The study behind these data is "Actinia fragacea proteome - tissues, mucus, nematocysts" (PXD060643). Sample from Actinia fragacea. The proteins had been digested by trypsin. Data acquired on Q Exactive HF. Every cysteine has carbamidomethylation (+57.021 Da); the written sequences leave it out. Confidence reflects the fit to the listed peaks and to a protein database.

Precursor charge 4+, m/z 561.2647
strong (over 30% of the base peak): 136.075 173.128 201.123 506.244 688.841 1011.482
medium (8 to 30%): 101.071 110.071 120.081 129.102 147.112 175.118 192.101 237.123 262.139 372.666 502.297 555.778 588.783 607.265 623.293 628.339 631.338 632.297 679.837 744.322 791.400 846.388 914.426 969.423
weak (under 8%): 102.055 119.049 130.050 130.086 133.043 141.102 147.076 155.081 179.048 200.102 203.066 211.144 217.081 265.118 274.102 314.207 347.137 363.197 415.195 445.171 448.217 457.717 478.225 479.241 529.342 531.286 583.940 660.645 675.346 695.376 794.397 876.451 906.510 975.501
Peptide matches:
1. YTDIHGATASDVPGIHEDTSR (confident, 99%)
PTMs: none
Chemical formula: C94H144N28O36
Precursor mass error: -0.0 ppm
Backbone bonds with an ion: 10 of 20
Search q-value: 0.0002
Order not fixed by the main ion series: Y1-T2, D3-I4, H5-D11, G14-I15, T19-S20
Assignments: 136.075 is imm(Y); 506.244 is y9++; 1011.482 is y9; 110.071 is imm(H); 744.322 is y6; 175.118 is y1; 237.123 is a2; 607.265 is y5; 372.666 is y6++; 914.426 is y8; 555.778 is y10++; 583.940 is y17+++; 265.118 is b2; 363.197 is y3; 102.055 is imm(E); 478.225 is y4; 274.102 is int(ASD); 457.717 is y8++